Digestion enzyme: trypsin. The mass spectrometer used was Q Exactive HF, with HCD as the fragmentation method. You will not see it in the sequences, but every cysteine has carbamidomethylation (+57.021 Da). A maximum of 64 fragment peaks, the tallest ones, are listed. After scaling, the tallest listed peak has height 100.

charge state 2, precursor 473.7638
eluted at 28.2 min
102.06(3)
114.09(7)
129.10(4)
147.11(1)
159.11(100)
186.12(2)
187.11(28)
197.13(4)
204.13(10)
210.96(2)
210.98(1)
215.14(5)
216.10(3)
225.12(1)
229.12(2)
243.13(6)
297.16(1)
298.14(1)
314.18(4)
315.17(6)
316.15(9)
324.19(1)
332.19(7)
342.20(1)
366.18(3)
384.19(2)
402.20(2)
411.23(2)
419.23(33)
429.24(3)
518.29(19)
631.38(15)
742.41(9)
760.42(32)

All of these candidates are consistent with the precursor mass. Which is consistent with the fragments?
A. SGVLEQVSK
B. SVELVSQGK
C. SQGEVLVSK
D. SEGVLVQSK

(B)

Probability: 99%
Fragment matches:
  102.06 immonium E
  129.10 y1-H2O
  147.11 y1
  159.11 a2
  186.12 y2-H2O
  187.11 b2
  204.13 y2
  215.14 int. EL-CO
  216.10 int. SQ
  225.12 int. EL-H2O
  229.12 int. VE
  243.13 int. EL
  298.14 b3-H2O
  314.18 y3-H2O
  315.17 y3-NH3
  316.15 b3
  324.19 int. VEL-H2O
  332.19 y3
  342.20 int. VEL
  402.20 y4-NH3
  411.23 b4-H2O
  419.23 y4
  429.24 b4
  518.29 y5
  631.38 y6
  742.41 y7-H2O
  760.42 y7